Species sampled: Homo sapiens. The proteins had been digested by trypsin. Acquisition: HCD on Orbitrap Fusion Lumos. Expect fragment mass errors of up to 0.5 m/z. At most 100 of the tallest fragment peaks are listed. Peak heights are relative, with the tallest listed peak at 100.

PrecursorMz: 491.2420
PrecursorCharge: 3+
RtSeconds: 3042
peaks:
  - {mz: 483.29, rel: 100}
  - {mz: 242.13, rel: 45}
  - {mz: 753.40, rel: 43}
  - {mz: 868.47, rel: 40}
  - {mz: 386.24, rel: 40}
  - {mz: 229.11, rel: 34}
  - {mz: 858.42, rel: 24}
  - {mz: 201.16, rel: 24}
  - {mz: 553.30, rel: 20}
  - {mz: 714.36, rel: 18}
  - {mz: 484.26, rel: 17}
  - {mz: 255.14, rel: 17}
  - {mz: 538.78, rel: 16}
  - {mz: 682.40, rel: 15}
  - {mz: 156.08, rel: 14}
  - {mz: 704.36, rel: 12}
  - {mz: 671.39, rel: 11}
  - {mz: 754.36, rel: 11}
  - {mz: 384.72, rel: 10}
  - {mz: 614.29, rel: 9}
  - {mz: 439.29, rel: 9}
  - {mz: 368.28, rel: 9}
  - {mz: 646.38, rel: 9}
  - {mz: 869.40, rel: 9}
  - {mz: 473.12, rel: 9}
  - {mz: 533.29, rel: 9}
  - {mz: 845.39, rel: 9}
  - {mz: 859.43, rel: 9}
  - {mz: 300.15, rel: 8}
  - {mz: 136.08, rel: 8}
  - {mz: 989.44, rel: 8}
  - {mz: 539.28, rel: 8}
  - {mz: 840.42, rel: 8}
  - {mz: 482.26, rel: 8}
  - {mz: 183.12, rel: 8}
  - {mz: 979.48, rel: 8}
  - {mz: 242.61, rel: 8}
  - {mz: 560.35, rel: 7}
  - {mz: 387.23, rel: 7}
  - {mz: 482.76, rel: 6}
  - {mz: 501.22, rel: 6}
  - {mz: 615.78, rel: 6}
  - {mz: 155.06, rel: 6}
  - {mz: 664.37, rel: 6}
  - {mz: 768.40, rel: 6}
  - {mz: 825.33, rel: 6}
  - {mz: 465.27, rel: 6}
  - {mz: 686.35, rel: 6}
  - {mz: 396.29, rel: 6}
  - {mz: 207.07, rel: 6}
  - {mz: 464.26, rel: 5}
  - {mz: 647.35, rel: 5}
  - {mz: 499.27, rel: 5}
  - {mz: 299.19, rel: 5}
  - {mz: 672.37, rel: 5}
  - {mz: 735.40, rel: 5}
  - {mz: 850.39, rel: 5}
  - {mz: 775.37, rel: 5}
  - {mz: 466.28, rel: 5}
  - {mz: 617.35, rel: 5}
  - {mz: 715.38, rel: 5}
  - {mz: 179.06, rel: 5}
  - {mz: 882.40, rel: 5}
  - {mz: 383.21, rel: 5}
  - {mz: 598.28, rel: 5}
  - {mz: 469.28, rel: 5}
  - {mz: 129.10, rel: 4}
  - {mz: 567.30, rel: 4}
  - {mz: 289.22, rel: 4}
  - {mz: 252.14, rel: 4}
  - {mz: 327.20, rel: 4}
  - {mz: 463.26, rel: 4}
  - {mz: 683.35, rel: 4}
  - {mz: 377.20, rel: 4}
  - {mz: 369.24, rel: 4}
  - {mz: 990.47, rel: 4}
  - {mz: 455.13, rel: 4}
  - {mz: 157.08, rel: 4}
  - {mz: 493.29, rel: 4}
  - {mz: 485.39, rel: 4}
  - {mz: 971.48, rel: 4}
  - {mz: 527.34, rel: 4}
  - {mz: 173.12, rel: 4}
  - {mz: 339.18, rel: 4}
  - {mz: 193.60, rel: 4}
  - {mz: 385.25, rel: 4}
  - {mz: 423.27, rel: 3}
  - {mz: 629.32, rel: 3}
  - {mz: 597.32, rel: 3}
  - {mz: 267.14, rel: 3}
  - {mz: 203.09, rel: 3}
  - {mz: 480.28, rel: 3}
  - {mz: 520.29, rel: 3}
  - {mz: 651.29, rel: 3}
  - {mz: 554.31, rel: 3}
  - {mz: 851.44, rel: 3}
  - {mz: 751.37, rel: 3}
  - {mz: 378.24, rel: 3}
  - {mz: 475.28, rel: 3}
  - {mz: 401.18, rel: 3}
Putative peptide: SGPPGPPGGPGMPPGGR
Assignment confidence: high
Mods: none
Calculated mass: 1470.7038 Da
Error: +0.3 ppm
Matched intensity: 43%
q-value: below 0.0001
Protein match: Far upstream element-binding protein 2 (KHSRP, Q92945)
Location: 395-411
Neutral mass: 1470.704 Da
Order not shown by the fragments: S1-G2, G15-R17
Matched peaks:
242.13 → b3
289.22 → y3
339.18 → b4
368.28 → y4-H2O or a5
384.72 → y8²⁺
386.24 → y4
387.23 → y4+i
396.29 → b5
475.28 → b6-H2O
483.29 → y5
484.26 → y5+i
493.29 → b6
538.78 → y12²⁺
567.30 → y13²⁺
597.32 → y6-NH3
614.29 → y6
615.78 → y14²⁺
664.37 → y15²⁺
671.39 → y7
672.37 → y7+i
686.35 → b9-H2O
704.36 → b9
768.40 → y8
825.33 → y9
840.42 → b11-H2O
858.42 → b11
859.43 → b11+i
882.40 → y10
971.48 → b12-H2O
979.48 → y11
989.44 → b12
990.47 → b12+i